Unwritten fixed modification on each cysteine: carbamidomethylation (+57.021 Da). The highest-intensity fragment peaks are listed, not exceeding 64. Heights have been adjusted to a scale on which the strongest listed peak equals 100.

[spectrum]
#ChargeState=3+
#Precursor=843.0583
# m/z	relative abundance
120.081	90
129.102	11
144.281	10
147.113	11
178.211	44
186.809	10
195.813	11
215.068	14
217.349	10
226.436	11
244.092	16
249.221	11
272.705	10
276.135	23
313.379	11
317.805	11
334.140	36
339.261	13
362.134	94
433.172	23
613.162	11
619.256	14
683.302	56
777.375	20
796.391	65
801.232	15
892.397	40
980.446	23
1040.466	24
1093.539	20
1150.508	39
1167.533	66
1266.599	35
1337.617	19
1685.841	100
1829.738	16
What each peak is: 147.113 = y1; 777.375 = y7; 892.397 = y8; 1167.533 = y10; 1266.599 = y11; 1337.617 = y12; 215.068 = b2; 362.134 = b3; 433.172 = b4; 129.102 = y1-18; 1150.508 = y10-17; 796.391 = y15-17^2; 334.140 = a3; 244.092 = internal DQ; 276.135 = internal QF; 120.081 = imm(F)
Top hit: [Acetyl]-GDFANATEAASLAVQFDQTGQTDK - probable
Chemical formula: C107H163N29O42 | Monoisotopic mass: 2526.1510 Da | Backbone bonds with an ion: 9 of 23 | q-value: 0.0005 | Protein: Calpain-7-like isoform X1 (LOC113498687, A0A7E5W1U8) | Precursor neutral mass: 2526.153 Da

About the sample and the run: The study's record names Spodoptera frugiperda and Trichoplusia ni. Experimental condition: strain: High Five; material: cells; extract: tryptic peptides, high pH reversed-phase prefractionated; method: MaxQuant Andromeda peak list, HCD FTMS. Digest: trypsin. Fragments with a clear isotope pattern were recalculated as singly charged ions.